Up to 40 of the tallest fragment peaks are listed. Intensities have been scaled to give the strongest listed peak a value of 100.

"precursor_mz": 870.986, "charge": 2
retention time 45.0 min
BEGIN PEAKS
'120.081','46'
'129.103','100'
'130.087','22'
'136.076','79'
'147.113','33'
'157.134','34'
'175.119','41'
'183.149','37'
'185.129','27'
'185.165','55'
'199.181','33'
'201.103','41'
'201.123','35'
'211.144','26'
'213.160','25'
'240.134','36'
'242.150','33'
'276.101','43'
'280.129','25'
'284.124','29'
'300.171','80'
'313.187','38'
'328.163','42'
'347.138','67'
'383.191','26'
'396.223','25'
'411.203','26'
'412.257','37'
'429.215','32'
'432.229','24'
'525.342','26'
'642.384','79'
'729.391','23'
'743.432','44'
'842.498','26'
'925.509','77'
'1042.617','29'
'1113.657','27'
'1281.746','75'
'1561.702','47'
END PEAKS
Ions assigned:
147.113 → y1 +K
642.384 → y6
743.432 → y7 +T
842.498 → y8 +V
1042.617 → y10 +SL
1113.657 → y11 +A
1281.746 → y13 +PA
185.129 → b2 +AI
313.187 → b4 +AG
129.103 → y1-H2O
130.087 → y1-NH3
396.223 → b5-CH4SO
157.134 → a2
240.134 → internal PAA
242.150 → internal IAG
276.101 → internal AGM[Oxidation]
284.124 → internal PAD
383.191 → internal PADV
Proposed peptide: AIAGM[Oxidation]PAASLVTPADVIK
Probability: 99%
Modifications: oxidation on M5 | Intensity explained: 44% | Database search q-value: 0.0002 | Organism: Mus musculus | Measured neutral mass: 1739.957 Da | Specificity: one end was not made by the enzyme | Residues whose order the peaks leave open: A1-I2, A3-G4, P6-A7, S9-L10, P13-I17

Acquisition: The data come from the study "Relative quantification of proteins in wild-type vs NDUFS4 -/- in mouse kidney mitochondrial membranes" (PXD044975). This one is from Mus musculus. Experimental condition: material: kidney mitochondrial membranes; genotype: wild type; health: healthy; time: age 4-5 weeks. Proteins were digested with trypsin. Spectra were acquired by HCD fragmentation; the instrument was Q Exactive HF.